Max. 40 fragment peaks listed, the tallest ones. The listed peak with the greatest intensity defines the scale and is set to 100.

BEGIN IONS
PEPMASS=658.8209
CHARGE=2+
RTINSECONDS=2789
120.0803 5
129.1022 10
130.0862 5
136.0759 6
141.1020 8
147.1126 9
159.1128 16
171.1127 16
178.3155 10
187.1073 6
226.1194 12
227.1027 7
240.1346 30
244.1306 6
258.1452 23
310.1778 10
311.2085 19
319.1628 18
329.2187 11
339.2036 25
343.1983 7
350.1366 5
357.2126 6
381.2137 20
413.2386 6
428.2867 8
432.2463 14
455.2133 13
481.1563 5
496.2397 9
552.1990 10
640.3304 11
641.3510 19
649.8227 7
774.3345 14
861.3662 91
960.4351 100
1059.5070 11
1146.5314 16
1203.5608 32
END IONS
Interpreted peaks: 147.1126 [y1 +K]; 310.1778 [y2 +Y]; 381.2137 [y3 +A]; 496.2397 [y4 +D]; 774.3345 [y6 +DY]; 861.3662 [y7 +S]; 960.4351 [y8 +V]; 1059.5070 [y9 +V]; 1146.5314 [y10 +S]; 1203.5608 [y11 +G]; 171.1127 [b2 +LG]; 258.1452 [b3 +S]; 357.2126 [b4 +V]; 129.1022 [y1-H2O]; 130.0862 [y1-NH3]; 240.1346 [b3-H2O]; 339.2036 [b4-H2O]; 640.3304 [b7-H2O]; 329.2187 [a4]; 649.8227 [precursor-H2O^2]; 159.1128 [int. SV-CO]; 187.1073 [int. SV]; 226.1194 [int. GSV-H2O]; 244.1306 [int. GSV]; 343.1983 [int. GSVV]; 350.1366 [int. YDA]; 481.1563 [int. SDYD]; 136.0759 [imm. Y]
Best match: LGSVVSDYDAYK
Est. probability: 99%
PTMs: none
Theoretical neutral mass: 1315.6296 Da
Bonds covered: 10 of 11
Measured neutral mass: 1315.627 Da

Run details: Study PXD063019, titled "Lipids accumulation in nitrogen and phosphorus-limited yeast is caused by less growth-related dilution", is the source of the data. Species in the dataset: Yarrowia lipolytica and Rhodotorula toruloides. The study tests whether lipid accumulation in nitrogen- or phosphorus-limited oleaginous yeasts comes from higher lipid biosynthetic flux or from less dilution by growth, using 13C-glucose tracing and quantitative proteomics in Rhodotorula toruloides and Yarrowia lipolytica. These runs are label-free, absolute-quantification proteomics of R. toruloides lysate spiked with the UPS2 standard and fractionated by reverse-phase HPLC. Experimental condition: strain: IFO0880; material: cells; method: label-free data-dependent acquisition, Orbitrap Fusion Lumos. The protease used was trypsin. Precursors were fragmented using HCD.